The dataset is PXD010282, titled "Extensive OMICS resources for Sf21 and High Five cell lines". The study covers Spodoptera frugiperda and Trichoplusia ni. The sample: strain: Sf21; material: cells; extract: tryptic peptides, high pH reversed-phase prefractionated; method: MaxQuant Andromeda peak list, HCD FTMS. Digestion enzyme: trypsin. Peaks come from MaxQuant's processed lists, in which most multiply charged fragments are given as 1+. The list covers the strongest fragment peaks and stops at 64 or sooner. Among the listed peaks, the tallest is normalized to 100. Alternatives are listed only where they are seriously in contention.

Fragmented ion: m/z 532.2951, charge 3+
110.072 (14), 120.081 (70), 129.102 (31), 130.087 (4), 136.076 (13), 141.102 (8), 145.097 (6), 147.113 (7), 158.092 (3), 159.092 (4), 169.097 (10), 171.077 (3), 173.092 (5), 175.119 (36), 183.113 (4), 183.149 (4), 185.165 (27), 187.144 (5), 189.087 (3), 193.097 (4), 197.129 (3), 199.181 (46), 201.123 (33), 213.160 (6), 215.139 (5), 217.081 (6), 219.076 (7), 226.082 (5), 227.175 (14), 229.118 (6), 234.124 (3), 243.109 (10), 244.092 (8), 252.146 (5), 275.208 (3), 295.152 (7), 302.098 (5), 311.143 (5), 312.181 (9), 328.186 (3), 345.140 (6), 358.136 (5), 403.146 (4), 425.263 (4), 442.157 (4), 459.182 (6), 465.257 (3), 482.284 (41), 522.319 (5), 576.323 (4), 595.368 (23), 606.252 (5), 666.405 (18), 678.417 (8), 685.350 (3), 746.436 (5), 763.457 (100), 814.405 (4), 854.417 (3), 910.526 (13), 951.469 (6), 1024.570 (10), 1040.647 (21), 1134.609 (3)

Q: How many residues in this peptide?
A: 14 amino acid residues.

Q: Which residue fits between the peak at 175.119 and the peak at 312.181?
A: Difference 137.062, in line with histidine (H) (residue mass 137.059).

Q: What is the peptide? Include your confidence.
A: LLTDQNFPAIGIHR
Reliability: near certain, 99%

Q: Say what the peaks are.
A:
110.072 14 imm H
120.081 70 imm F
129.102 31 ?
130.087 4 ?
136.076 13 ?
141.102 8 int(PA-CO)
145.097 6 ?
147.113 7 ?
158.092 3 y1-NH3
159.092 4 ?
169.097 10 int(PA)
171.077 3 ?
173.092 5 ?
175.119 36 y1
183.113 4 ?
183.149 4 ?
185.165 27 ?
187.144 5 int(LT-CO)
189.087 3 int(TD-CO)
193.097 4 ?
197.129 3 int(LT-H2O)
199.181 46 a2
201.123 33 ?
213.160 6 ?
215.139 5 int(LT)
217.081 6 int(TD)
219.076 7 ?
226.082 5 ?
227.175 14 b2
229.118 6 ?
234.124 3 ?
243.109 10 int(QN)
244.092 8 int(DQ)
252.146 5 ?
275.208 3 ?
295.152 7 y2-NH3
302.098 5 ?
311.143 5 ?
312.181 9 y2
328.186 3 ?
345.140 6 int(TDQ)
358.136 5 int(DQN)
403.146 4 ?
425.263 4 y3
442.157 4 ?
459.182 6 int(TDQN)
465.257 3 y4-NH3
482.284 41 y4
522.319 5 ?
576.323 4 ?
595.368 23 y5
606.252 5 ?
666.405 18 y6
678.417 8 ?
685.350 3 b6
746.436 5 y7-NH3
763.457 100 y7
814.405 4 b7-H2O
854.417 3 ?
910.526 13 y8
951.469 6 ?
1024.570 10 y9
1040.647 21 ?
1134.609 3 ?

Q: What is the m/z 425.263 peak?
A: m/z 425.263 represents y3, namely the last 3 residues (IHR), charge 1+.

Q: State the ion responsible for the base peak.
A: The m/z 763.457 peak is y7, meaning the last 7 residues (PAIGIHR), charge 1+.